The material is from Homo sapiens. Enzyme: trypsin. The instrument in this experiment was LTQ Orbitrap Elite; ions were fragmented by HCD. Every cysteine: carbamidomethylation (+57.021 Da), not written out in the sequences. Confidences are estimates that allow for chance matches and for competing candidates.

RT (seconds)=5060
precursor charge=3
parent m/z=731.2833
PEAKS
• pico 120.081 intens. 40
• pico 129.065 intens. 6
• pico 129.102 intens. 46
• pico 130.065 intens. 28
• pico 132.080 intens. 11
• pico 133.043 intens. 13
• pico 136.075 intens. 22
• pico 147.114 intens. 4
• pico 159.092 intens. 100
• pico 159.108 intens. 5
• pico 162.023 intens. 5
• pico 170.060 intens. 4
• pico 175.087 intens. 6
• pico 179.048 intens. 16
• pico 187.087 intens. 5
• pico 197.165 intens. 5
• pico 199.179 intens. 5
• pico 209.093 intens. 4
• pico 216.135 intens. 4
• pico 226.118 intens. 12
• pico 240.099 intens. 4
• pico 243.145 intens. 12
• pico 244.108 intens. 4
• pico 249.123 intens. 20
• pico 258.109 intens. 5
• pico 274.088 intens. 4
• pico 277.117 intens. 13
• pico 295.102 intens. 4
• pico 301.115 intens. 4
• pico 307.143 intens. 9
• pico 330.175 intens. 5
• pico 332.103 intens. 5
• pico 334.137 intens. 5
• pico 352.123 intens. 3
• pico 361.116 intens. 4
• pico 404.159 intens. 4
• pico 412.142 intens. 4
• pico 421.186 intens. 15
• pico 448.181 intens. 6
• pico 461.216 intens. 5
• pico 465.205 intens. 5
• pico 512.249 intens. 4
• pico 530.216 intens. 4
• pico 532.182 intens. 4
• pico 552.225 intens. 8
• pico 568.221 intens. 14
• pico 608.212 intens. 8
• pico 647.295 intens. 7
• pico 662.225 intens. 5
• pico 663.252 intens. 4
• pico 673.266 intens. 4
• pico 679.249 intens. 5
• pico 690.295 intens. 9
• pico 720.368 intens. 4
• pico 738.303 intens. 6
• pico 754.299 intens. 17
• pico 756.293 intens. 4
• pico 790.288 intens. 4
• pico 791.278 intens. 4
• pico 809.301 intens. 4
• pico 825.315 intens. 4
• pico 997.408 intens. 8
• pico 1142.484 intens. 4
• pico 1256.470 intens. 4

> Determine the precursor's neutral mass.
The m/z less the proton mass (1.00728), all multiplied by 3, is 2190.828 Da.

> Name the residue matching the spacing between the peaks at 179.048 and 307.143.
It works out to 128.095, which fits lysine (K) (residue mass 128.095).

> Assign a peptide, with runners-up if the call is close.
1. FEGNCAEQDGSGWWM(+15.99)NKC	0.85
2. FEGNCAEQDGSGWW(+15.99)MNKC	0.10

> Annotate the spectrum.
120.08 is F immonium, 133.04 is C(cam) immonium, 159.09 is W immonium, 179.05 is y1, 240.10 is internal EQ-H2O, 243.15 is internal NK, 244.11 is internal GW, 249.12 is a2, 258.11 is internal EQ, 277.12 is b2, 301.12 is internal EGN, 307.14 is y2, 332.10 is internal GNC, 334.14 is b3, 361.12 is internal CAE, 404.16 is y3-NH3, 421.19 is y3, 448.18 is b4, 568.22 is y4, 608.21 is b5, 662.23 is b6-NH3, 679.25 is b6, 754.30 is y5, 790.29 is b7-H2O, 997.41 is y7, 1256.47 is y10